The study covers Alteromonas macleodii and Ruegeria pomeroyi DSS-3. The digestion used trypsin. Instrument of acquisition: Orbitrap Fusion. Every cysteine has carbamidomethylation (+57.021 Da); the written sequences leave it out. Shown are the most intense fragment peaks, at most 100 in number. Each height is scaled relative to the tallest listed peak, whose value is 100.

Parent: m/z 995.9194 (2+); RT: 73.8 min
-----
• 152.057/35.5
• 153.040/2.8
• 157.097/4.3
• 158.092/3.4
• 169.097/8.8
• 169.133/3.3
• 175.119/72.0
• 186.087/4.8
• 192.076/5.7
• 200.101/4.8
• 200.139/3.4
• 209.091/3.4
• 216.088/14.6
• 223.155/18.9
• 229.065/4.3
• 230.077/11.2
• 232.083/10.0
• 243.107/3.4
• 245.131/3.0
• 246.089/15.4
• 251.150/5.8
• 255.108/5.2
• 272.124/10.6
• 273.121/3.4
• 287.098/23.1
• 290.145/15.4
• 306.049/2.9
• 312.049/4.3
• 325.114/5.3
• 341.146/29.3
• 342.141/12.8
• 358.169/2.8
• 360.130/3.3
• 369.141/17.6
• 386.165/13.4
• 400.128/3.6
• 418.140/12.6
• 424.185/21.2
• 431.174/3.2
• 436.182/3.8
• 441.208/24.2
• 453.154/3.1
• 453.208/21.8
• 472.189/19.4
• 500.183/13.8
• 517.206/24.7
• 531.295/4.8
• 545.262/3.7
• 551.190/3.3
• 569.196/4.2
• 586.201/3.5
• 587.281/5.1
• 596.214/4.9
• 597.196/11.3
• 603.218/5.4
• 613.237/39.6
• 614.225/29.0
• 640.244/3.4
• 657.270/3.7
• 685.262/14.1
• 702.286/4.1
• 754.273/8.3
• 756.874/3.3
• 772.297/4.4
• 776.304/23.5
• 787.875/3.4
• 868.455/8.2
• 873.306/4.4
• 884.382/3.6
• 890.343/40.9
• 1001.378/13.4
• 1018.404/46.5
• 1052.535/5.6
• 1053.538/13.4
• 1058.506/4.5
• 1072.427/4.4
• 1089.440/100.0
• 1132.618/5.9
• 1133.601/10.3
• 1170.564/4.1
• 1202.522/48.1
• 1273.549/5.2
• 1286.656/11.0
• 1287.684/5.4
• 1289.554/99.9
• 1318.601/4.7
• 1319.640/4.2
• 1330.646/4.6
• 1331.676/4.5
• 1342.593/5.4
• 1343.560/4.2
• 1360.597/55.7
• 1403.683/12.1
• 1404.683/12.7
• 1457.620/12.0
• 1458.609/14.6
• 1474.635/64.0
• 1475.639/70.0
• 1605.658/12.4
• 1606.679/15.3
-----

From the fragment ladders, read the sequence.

The precursor ion (m/z 995.9194, charge 2+) has a neutral mass of 1989.824 Da.

Reading the y ions from the C-terminus, with water plus a proton (19.018) as the start:
y1 175.119: +156.101 = R
y2 290.145: +115.026 = D
y3 453.208: +163.063 = Y
y4 613.237: +160.029 = C(+57.02)
y5 776.304: +163.067 = Y
y6 890.343: +114.039 = N
y7 1018.404: +128.061 = Q
y8 1089.440: +71.036 = A
y9 1202.522: +113.082 = L/I
y10 1289.554: +87.032 = S
y11 1360.597: +71.043 = A
y12 1474.635: +114.038 = N
From the final y ion to the full peptide (MH+): 516.20 = an unresolved gap

b series | from N-terminus | start H+ (1.007):
b(n) 157.097: +156.090 = a gap that could be R, or G + V
b(n) 272.124: +115.027 = D
b(n) 386.165: +114.041 = N
b(n) 517.206: +131.041 = M
b(n) 702.286: +185.080 = a gap that could be A + N, or G + Q

Sequence with mass gaps: {156.090}DNMNASLAQNYCYDR. L is written for L/I.

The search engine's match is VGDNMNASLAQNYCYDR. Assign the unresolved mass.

VG weighs 156.090, for the gap of 156.090.
The peptide's calculated mass is 1989.831 Da.

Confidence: almost certain
Assigned peaks: 175.119 (y1), 290.145 (y2), 453.208 (y3), 613.237 (y4), 776.304 (y5), 890.343 (y6), 1018.404 (y7), 1089.440 (y8), 1202.522 (y9), 1289.554 (y10), 1360.597 (y11), 1474.635 (y12), 157.097 (b2), 272.124 (b3), 386.165 (b4), 517.206 (b5), 702.286 (b7), 158.092 (y1-NH3), 273.121 (y2-NH3), 436.182 (y3-NH3), 596.214 (y4-NH3), 1001.378 (y7-NH3), 1342.593 (y11-H2O), 1343.560 (y11-NH3), 1457.620 (y12-NH3), 369.141 (b4-NH3), 500.183 (b5-NH3), 614.225 (b6-NH3), 685.262 (b7-NH3), 772.297 (b8-NH3), 358.169 (a4), 186.087 (NA internal), 200.101 (AQ internal), 230.077 (DN internal), 243.107 (QN internal), 246.089 (NM internal), 287.098 (GDN internal), 360.130 (NMN internal), 418.140 (GDNM internal), 1475.639 (y12 isotope)